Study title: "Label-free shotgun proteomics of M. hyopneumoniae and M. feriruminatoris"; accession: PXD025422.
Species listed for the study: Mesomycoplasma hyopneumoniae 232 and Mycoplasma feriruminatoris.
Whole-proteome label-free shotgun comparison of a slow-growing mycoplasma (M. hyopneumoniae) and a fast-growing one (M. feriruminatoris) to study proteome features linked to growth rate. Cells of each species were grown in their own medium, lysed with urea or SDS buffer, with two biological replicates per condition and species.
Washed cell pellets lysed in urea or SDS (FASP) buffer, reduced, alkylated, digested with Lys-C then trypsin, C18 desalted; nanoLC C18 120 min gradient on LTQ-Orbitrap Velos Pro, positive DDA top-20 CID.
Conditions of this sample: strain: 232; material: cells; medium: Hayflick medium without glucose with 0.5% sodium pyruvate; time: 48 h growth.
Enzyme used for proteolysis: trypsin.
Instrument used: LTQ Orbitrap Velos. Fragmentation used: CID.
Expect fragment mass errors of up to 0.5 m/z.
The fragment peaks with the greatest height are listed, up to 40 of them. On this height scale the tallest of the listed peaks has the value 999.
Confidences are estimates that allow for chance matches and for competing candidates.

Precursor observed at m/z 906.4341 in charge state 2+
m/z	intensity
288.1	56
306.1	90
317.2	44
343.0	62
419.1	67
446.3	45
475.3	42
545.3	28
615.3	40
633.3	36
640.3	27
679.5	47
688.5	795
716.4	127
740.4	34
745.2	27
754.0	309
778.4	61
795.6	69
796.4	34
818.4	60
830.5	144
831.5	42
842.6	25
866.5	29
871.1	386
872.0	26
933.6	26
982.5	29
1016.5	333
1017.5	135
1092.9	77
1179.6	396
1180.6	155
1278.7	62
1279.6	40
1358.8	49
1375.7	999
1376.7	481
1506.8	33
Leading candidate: GFTMPVYDANGNVEGLK
Conf.: 99%
PTMs: none; Mass error: -1.3 ppm; Intensity explained: 84%; Cleavages seen: 10 of 16; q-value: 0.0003; Source protein: Membrane lipoprotein (mhp640, Q5ZZR7); Protein's organism: Mesomycoplasma hyopneumoniae; Observed mass: 1810.854 Da; Residues whose order the peaks leave open: G1-T3, D8-A9, G11-N12, G15-K17
Peaks accounted for:
288.1	56	b3-18
306.1	90	b3
317.2	44	y3
343.0	62	?
419.1	67	b4-18
446.3	45	y4
475.3	42	?
545.3	28	y5
615.3	40	b6-18
633.3	36	b6
640.3	27	?
679.5	47	y13-18^2
688.5	795	y13^2
716.4	127	y7
740.4	34	?
745.2	27	?
754.0	309	y14^2
778.4	61	b7-18
795.6	69	?
796.4	34	b7
818.4	60	?
830.5	144	y8
831.5	42	y8+i
842.6	25	?
866.5	29	?
871.1	386	?
872.0	26	?
933.6	26	?
982.5	29	b9
1016.5	333	y10
1017.5	135	y10+i
1092.9	77	?
1179.6	396	y11
1180.6	155	y11+i
1278.7	62	y12
1279.6	40	y12+i
1358.8	49	y13-17
1375.7	999	y13
1376.7	481	y13+i
1506.8	33	y14